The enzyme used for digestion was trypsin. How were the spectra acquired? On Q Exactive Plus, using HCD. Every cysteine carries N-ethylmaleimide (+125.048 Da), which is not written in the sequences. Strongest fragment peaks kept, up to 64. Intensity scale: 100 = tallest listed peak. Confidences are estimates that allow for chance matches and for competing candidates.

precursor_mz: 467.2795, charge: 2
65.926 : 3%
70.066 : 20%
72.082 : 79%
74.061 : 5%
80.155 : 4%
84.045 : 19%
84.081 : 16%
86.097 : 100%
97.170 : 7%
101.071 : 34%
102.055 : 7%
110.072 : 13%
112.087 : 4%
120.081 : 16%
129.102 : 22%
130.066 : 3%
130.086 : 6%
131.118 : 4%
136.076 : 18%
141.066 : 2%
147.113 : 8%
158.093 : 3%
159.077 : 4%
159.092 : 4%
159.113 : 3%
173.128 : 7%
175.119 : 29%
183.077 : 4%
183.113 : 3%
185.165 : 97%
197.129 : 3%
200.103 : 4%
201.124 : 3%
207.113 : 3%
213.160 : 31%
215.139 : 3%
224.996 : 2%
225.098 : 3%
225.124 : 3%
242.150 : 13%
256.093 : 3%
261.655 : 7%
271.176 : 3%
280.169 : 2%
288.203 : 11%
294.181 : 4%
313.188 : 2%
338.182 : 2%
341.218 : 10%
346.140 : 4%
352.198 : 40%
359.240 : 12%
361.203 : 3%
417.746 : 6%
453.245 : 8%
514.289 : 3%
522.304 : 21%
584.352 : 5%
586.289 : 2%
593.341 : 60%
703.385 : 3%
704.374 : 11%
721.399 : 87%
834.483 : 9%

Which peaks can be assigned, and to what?
175.119 = y1, 288.203 = y2, 359.240 = y3, 522.304 = y4, 261.655 = y4²⁺, 593.341 = y5, 721.399 = y6, 361.203 = y6²⁺, 834.483 = y7, 417.746 = y7²⁺, 213.160 = b2, 341.218 = b3, 158.093 = y1-NH3, 271.176 = y2-NH3, 704.374 = y6-NH3, 185.165 = a2, 200.103 = int QA, 242.150 = int LQ, 313.188 = int LQA, 72.082 = imm. V, 84.045 = imm. Q-NH3, 86.097 = imm. L/I, 101.071 = imm. Q, 112.087 = imm. R-NH3, 136.076 = imm. Y

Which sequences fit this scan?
{"VLQAYALR": "secure"}

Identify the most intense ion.
The ion observed at m/z 86.097 is imm. L/I. It represents the immonium ion of leucine or isoleucine.